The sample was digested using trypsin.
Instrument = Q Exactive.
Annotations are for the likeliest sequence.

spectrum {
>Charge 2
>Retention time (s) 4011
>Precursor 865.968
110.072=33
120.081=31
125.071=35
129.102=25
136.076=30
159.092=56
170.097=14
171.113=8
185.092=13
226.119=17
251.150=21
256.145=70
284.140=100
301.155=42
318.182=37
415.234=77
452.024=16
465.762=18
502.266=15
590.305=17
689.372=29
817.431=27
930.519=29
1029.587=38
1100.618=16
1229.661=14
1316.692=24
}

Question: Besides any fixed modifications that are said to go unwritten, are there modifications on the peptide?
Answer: No, nothing to report.

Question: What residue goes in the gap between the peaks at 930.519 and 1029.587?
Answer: The interval measures 99.068 and matches valine (V), residue mass 99.068.

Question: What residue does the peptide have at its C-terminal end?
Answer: Residue: leucine or isoleucine (L/I).

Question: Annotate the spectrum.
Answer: y2 +WL = 318.182, y3 +P = 415.234, y4 +S = 502.266, b2 +LH = 251.150, b6 = 590.305, b7 +V = 689.372, b8 +Q = 817.431, b9 +L = 930.519, b9++ = 465.762, b10 +V = 1029.587, b11 +A = 1100.618, b12 +E = 1229.661, b13 +S = 1316.692, internal VA = 171.113, internal SP = 185.092, internal PQ = 226.119, internal PW-CO = 256.145, internal PW = 284.140, imm. H = 110.072, imm. W = 159.092

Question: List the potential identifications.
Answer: LHGGPQVQLVAESPWL
Chance of being right: 99%

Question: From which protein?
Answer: C4a anaphylatoxin (LOC100059239, A0A9L0R7H5), residues 102 to 117.

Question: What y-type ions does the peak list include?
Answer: y2, y3 and y4.

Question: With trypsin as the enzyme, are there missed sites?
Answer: No site was missed.

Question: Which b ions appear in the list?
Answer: b2, b6, b7, b8, b9, b10, b11, b12 and b13.